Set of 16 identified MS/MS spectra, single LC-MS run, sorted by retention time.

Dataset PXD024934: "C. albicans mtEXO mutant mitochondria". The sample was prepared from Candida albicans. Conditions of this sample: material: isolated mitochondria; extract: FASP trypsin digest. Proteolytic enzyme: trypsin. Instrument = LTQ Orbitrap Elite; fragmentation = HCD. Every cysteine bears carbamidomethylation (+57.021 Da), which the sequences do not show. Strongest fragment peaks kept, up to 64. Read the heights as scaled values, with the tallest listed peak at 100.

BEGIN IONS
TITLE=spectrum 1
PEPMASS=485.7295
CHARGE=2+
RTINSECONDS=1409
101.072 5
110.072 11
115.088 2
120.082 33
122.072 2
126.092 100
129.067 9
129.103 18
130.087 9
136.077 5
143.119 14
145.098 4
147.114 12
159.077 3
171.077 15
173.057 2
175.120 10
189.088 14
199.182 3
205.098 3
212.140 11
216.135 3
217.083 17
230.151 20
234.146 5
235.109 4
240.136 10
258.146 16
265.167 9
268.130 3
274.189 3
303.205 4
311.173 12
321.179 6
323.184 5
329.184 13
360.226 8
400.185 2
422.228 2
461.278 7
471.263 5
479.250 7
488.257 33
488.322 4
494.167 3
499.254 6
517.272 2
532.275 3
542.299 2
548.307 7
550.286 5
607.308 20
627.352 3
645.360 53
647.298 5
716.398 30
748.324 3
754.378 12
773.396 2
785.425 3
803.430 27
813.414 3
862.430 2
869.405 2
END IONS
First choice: TDFGAGTSSK (confidence 99%)
Ions assigned: F immonium 120.082; y7+ 607.308; y1-H2O+ 129.103; b2+ 217.083; a2+ 189.088; y8+ 754.378; y1+ 147.114; y1-NH3+ 130.087; y5+ 479.250; y3+ 321.179; y6+ 550.286; y2+ 234.146; y2-H2O+ 216.135; y6-H2O+ 532.275; y9+ 869.405; y4+ 422.228

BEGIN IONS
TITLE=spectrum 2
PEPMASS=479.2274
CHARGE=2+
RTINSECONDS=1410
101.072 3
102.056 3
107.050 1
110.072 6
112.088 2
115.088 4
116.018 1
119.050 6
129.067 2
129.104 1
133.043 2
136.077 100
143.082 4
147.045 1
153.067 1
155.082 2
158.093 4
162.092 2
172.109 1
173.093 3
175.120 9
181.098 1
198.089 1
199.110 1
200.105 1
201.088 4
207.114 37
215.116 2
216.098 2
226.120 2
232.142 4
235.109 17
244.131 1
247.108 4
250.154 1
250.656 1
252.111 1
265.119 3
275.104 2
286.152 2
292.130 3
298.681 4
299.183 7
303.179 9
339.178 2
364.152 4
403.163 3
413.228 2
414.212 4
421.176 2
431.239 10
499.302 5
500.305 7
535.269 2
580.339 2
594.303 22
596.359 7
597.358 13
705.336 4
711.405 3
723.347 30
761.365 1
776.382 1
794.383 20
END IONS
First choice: YAEYQAGR (confidence 99%)
Ions assigned: Y immonium 136.077; a2+ 207.114; y6+ 723.347; y5+ 594.303; y7+ 794.383; b2+ 235.109; y4+ 431.239; y3+ 303.179; y1+ 175.120; y4-NH3+ 414.212; b3+ 364.152; y1-NH3+ 158.093; y6-H2O+ 705.336; y2+ 232.142; int AE 201.088; Q immonium 101.072; int AE-CO 173.093; int EYQ-H2O 403.163; E immonium 102.056; int YQ 292.130; y3-NH3+ 286.152; R-NH3 immonium 112.088; y2-NH3+ 215.116; y4-H2O+ 413.228; int AG 129.067; int EYQ 421.176; int QA 200.105; int QA-CO 172.109

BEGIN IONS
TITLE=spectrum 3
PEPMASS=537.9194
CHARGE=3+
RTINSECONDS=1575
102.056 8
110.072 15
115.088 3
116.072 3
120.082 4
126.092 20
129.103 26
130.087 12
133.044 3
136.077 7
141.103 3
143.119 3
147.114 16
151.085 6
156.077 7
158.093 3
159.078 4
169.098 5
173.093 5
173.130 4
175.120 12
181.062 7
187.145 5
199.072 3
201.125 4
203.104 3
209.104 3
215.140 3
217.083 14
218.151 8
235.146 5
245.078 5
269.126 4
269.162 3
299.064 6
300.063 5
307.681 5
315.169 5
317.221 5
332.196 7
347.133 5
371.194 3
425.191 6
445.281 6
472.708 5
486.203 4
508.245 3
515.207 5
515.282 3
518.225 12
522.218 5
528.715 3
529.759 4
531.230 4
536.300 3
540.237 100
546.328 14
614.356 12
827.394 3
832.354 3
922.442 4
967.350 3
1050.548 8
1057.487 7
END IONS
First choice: DENDHQNNVTLNAK (confidence 99%)
Ions assigned: y1-H2O+ 129.103; y1+ 147.114; H immonium 110.072; y5+ 546.328; a2+ 217.083; y1-NH3+ 130.087; E immonium 102.056; y2+ 218.151; y3+ 332.196; y4+ 445.281; b2+ 245.078; y3-NH3+ 315.169; y2-NH3+ 201.125; b8+ 967.350

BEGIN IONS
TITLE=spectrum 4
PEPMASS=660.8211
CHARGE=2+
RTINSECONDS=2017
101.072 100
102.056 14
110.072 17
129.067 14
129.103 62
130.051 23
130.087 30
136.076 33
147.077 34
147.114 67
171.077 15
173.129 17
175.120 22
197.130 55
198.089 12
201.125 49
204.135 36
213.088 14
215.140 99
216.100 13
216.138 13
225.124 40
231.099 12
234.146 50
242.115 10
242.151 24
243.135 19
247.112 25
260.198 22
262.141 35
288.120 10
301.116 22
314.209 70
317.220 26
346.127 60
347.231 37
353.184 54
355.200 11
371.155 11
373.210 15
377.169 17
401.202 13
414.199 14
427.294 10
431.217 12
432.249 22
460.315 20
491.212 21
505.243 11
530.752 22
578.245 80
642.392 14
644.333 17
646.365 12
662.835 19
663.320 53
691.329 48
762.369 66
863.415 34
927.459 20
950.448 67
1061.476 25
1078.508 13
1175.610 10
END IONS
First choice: ELQSTALSNDDK (confidence 99%)
Ions assigned: Q immonium 101.072; a2+ 215.140; y5+ 578.245; y9+ 950.448; y1+ 147.114; y7+ 762.369; y1-H2O+ 129.103; b3-H2O+ 353.184; y6+ 691.329; b2-H2O+ 225.124; y2+ 262.141; y8+ 863.415; y1-NH3+ 130.087; y10-NH3+ 1061.476; y10-H2O++ 530.752; y4+ 491.212; b2+ 243.135; y3+ 377.169; int STAL 373.210; a1+ 102.056; y10+ 1078.508

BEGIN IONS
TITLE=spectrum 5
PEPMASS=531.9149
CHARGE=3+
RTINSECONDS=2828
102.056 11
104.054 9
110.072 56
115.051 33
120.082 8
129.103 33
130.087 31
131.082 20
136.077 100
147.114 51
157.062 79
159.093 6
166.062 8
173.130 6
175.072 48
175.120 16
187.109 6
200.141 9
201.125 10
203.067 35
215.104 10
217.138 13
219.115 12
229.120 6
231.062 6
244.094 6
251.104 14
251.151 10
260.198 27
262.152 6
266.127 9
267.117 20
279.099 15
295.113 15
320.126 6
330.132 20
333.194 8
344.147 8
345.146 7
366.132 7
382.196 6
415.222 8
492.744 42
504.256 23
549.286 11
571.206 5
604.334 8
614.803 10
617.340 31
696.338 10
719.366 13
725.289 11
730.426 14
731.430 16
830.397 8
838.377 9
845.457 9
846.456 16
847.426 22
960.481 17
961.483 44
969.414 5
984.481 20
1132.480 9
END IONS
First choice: SDYMIHQDTNEIK (confidence 99%)
Ions assigned: Y immonium 136.077; H immonium 110.072; y1+ 147.114; a2+ 175.072; y8++ 492.744; b2+ 203.067; y1-H2O+ 129.103; y1-NH3+ 130.087; y2+ 260.198; y7+ 847.426; y8+ 984.481; int YM-CO 267.117; int YM 295.113; int DY 279.099; int DY-CO 251.104; y6+ 719.366; E immonium 102.056; y9++ 549.286; int IH 251.151; y10++ 614.803; y11++ 696.338; M immonium 104.054; int HQ 266.127; y7-NH3+ 830.397; y5+ 604.334; b3+ 366.132; int QDT 345.146; int QD 244.094; int MIH 382.196

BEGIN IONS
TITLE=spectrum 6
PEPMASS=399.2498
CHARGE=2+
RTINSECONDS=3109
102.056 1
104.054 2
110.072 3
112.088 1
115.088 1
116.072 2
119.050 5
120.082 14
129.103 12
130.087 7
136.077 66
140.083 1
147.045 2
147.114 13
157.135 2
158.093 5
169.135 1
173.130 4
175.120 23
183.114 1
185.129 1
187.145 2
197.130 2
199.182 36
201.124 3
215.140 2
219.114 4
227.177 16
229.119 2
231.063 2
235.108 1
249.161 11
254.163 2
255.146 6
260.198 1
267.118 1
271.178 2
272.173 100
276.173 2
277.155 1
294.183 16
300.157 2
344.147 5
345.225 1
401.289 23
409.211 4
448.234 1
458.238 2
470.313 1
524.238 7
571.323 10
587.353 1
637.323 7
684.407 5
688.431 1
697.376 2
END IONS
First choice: ILLADPR (confidence 95%)
Ions assigned: y2+ 272.173; a2+ 199.182; y1+ 175.120; b2+ 227.177; y5+ 571.323; y2-NH3+ 255.146; y6+ 684.407; y1-NH3+ 158.093; int LAD 300.157; y4+ 458.238; y2-H2O+ 254.163; int LA-CO 157.135; int LA 185.129; R-NH3 immonium 112.088

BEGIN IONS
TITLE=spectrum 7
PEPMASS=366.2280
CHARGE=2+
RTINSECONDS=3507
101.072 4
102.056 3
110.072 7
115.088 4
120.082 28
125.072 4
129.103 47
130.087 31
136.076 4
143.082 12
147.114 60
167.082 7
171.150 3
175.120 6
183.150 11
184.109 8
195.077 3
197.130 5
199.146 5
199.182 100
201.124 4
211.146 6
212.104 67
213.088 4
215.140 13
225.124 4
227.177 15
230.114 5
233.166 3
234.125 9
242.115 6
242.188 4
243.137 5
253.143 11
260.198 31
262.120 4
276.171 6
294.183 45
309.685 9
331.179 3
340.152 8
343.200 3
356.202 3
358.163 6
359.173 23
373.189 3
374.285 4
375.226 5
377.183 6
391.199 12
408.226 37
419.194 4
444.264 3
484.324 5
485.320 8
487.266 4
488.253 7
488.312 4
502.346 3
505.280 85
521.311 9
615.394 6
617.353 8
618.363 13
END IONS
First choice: LPIGGFK (confidence 98%)
Ions assigned: y1+ 147.114; y1-H2O+ 129.103; y2+ 294.183; y4+ 408.226; y1-NH3+ 130.087; F immonium 120.082; y6+ 618.363; y4-NH3+ 391.199; a2+ 183.150; y6++ 309.685; y5+ 521.311; y2-H2O+ 276.171; b2+ 211.146; int GGF 262.120

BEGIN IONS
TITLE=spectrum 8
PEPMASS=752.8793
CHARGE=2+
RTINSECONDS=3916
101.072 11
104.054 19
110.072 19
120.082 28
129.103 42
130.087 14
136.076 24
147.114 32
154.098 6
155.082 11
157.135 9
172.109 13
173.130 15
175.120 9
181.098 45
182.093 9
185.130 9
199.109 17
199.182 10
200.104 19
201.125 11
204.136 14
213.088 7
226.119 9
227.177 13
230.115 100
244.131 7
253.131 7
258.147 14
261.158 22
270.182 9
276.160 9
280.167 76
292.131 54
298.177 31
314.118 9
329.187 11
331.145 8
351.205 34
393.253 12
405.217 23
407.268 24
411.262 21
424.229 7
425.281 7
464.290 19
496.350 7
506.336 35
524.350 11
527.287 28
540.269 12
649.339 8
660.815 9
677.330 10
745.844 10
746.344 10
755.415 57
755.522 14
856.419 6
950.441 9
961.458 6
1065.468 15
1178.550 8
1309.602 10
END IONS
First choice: LAFGACHVASMVNK (confidence 90%)
Ions assigned: y1-H2O+ 129.103; y1+ 147.114; F immonium 120.082; y2+ 261.158; M immonium 104.054; H immonium 110.072; y1-NH3+ 130.087; b2+ 185.130; a2+ 157.135; y12++ 660.815; y6+ 649.339; y2-NH3+ 244.131; b8+ 856.419

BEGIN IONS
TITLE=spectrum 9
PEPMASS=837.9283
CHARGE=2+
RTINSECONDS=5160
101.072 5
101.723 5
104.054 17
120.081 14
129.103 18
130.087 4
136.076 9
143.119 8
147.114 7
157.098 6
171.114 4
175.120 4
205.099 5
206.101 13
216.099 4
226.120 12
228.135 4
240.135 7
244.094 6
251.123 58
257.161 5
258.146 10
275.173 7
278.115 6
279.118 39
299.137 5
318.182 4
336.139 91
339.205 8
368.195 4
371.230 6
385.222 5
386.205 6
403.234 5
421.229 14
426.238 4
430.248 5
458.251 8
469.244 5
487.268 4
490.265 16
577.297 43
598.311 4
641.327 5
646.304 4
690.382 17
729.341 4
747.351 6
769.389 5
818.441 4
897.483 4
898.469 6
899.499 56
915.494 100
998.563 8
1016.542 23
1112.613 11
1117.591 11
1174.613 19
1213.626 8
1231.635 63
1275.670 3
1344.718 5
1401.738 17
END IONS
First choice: GVENYNVPLNIEASR (confidence 90%)
Ions assigned: y8+ 899.499; a2+ 129.103; y10+ 1112.613; a3+ 258.146; Y immonium 136.076; y9+ 998.563; b11+ 1213.626; b2+ 157.098; y1+ 175.120; y11+ 1275.670

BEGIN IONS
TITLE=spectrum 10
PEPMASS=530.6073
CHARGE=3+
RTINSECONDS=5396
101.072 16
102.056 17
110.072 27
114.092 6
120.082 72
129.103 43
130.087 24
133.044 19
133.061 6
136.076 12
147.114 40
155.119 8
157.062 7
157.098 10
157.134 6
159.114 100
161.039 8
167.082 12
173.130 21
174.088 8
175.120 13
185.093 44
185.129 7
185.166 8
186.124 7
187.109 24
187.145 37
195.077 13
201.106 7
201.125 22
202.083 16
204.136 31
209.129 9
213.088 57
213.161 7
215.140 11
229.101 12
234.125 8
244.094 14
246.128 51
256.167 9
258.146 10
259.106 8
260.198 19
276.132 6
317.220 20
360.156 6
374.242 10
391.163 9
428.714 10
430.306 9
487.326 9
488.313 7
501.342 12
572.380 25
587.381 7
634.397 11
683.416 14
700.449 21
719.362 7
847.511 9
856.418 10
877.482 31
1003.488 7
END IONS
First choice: CLSLLFHQDSLEK (confidence 90%)
Ions assigned: F immonium 120.082; a2+ 246.128; y1-H2O+ 129.103; y1+ 147.114; H immonium 110.072; y1-NH3+ 130.087; a1+ 133.044; E immonium 102.056; Q immonium 101.072; y7++ 428.714; y2-H2O+ 258.146; y7+ 856.418; y8+ 1003.488; y6+ 719.362

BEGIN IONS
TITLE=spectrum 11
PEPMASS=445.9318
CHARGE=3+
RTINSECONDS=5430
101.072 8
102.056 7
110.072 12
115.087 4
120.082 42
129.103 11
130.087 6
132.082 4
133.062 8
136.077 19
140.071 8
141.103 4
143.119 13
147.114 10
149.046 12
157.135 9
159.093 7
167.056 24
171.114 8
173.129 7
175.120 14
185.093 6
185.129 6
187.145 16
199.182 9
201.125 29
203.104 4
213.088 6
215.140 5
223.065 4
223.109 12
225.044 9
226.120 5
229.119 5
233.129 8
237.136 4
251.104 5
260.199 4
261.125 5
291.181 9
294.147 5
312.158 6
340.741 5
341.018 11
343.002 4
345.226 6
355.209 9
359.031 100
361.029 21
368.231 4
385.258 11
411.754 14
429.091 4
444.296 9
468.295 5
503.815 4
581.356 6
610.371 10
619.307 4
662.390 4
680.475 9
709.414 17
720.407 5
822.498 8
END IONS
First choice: ETVALLGAHVLGR (confidence 99%)
Ions assigned: y7+ 709.414; y1+ 175.120; y8++ 411.754; H immonium 110.072; y5++ 291.181; y4+ 444.296; y7++ 355.209; y8+ 822.498; a1+ 102.056; y3+ 345.226; y5+ 581.356; b2-H2O+ 213.088; b3-H2O+ 312.158; y9++ 468.295; y10++ 503.815; a2+ 203.104

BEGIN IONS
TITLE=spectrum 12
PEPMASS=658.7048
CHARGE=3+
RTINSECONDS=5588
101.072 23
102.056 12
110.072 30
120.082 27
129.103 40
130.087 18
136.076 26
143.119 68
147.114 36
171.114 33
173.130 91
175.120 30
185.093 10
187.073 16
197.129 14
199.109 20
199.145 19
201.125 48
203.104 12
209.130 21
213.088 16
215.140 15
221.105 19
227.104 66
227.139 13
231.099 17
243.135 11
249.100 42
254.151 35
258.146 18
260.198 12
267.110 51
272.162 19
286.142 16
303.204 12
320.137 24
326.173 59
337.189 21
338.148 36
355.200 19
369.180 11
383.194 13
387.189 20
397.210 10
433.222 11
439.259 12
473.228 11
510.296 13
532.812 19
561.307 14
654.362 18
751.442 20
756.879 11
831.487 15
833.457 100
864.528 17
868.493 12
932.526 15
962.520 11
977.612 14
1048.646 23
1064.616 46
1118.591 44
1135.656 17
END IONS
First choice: GITEPEVIAPVTIHAGIEK (confidence 90%)
Ions assigned: a2+ 143.119; int PEV 326.173; y10+ 1064.616; y1-H2O+ 129.103; y1+ 147.114; b3-H2O+ 254.151; b2+ 171.114; H immonium 110.072; b3+ 272.162; y10++ 532.812; y2-H2O+ 258.146; y6+ 654.362; y1-NH3+ 130.087; y11+ 1135.656; int PEVIA 510.296; b4-H2O+ 383.194; int PEVI 439.259; y8+ 868.493; E immonium 102.056

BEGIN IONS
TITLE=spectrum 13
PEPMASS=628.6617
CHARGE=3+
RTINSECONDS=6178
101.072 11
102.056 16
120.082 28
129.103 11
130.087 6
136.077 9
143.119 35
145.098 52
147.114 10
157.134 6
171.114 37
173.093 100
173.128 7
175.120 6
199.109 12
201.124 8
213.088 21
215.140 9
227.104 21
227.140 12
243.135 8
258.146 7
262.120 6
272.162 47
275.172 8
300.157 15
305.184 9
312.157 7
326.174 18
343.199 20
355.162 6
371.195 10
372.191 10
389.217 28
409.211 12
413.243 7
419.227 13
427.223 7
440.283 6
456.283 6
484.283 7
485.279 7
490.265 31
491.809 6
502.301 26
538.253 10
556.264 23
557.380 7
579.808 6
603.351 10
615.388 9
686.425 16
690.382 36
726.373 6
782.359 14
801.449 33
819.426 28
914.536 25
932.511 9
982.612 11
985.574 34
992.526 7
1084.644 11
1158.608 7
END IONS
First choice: VAPDLTEPEIESIANSAK (confidence 99%)
Ions assigned: b2+ 171.114; y7+ 690.382; a2+ 143.119; y5+ 490.265; y8+ 819.426; int PDLTE 556.264; int PDL 326.174; E immonium 102.056; y4+ 419.227; y1-H2O+ 129.103; y1+ 147.114; y6+ 603.351; y9+ 932.511; y3+ 305.184; y2-NH3+ 201.124; int PDLT 427.223; y11+ 1158.608; b7+ 726.373; y11++ 579.808; y1-NH3+ 130.087
Another precursor seems to contribute: TAVALDAILNQK/2 at m/z 628.87, with b2+ 173.093; b3+ 272.162; y2+ 275.172; b4+ 343.199; y3+ 389.217; b5+ 456.283; y4+ 502.301; y5+ 615.388; y6+ 686.425; y7+ 801.449; y8+ 914.536; y9+ 985.574; y10+ 1084.644

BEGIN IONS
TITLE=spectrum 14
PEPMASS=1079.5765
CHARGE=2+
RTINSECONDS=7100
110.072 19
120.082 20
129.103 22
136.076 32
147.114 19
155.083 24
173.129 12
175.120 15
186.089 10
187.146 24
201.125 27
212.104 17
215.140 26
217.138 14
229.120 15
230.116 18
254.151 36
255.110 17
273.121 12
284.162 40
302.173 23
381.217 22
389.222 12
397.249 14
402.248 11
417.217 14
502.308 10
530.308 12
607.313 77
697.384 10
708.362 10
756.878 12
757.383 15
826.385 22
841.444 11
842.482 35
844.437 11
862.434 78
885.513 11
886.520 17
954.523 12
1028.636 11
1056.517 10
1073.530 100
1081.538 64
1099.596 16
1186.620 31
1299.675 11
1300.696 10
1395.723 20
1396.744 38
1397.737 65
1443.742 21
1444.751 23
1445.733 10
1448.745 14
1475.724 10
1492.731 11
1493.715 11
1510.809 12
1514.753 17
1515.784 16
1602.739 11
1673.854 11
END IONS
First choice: TLSLTQAGSIIPNPGTPESFK (confidence 99%)
Ions assigned: y10+ 1073.530; y8+ 862.434; y5+ 607.313; b3-H2O+ 284.162; y11+ 1186.620; int LS 201.125; b2+ 215.140; int PG 155.083; a2+ 187.146; b3+ 302.173; y14+ 13C 1444.751; y3+ 381.217; y1-H2O+ 129.103; y14+ 1443.742; F immonium 120.082; y1+ 147.114; int TQ 230.116; int PN 212.104; b4-H2O+ 397.249; int LS-CO 173.129; b10-H2O+ 954.523; b9-H2O+ 841.444; y10-NH3+ 1056.517; y6+ 708.362; b7-H2O+ 697.384

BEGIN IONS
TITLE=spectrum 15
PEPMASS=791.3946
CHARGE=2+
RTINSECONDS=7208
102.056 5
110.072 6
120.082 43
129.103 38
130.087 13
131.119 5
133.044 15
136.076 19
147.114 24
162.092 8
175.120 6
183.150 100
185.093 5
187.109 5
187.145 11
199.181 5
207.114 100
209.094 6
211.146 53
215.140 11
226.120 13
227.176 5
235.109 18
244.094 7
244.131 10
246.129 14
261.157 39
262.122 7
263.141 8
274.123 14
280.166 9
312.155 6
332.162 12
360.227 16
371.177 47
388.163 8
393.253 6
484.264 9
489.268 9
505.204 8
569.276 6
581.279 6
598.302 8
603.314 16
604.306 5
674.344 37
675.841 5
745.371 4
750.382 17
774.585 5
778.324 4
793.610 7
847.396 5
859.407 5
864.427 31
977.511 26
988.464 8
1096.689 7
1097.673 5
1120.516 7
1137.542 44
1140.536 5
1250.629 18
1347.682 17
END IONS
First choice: SFPLCLNFNEVNK (confidence 99%)
Ions assigned: a2+ 207.114; int PL-CO 183.150; int PL 211.146; int PLC 371.177; y9+ 1137.542; F immonium 120.082; y2+ 261.157; y1-H2O+ 129.103; y11++ 674.344; y7+ 864.427; y8+ 977.511; y1+ 147.114; y10+ 1250.629; b2+ 235.109; y11+ 1347.682; y6+ 750.382; y5+ 603.314; y3+ 360.227; C(cam) immonium 133.044; int LC 274.123; int LC-CO 246.129; y1-NH3+ 130.087; b3+ 332.162; y2-NH3+ 244.131; y4+ 489.268; int PLCL 484.264; int NFNE 505.204; int PLCLN 598.302; int NE 244.094; int NF 262.122; y9-NH3+ 1120.516; y9++ 569.276; E immonium 102.056; y7-NH3+ 847.396; int PLCLNF 745.371

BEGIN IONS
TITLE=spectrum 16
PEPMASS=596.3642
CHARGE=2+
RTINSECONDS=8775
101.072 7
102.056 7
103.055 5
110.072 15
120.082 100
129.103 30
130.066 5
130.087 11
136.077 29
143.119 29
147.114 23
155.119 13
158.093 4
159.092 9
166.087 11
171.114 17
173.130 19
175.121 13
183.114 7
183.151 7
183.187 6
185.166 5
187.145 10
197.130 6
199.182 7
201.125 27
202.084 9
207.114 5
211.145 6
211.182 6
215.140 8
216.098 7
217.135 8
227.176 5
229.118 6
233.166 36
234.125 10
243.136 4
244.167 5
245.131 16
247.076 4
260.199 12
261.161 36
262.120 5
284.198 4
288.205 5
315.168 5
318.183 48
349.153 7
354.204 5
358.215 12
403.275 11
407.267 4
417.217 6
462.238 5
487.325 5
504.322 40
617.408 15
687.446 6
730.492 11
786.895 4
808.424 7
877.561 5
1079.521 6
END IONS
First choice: LSNFILPFIK (confidence 99%)
Ions assigned: F immonium 120.082; y4+ 504.322; y1-H2O+ 129.103; b2+ 201.125; y1+ 147.114; a2+ 173.130; y5+ 617.408; int LPF 358.215; y2+ 260.199; y1-NH3+ 130.087; y6+ 730.492; b2-H2O+ 183.114; int SNF 349.153; b4+ 462.238; b3+ 315.168; y7+ 877.561; y3+ 407.267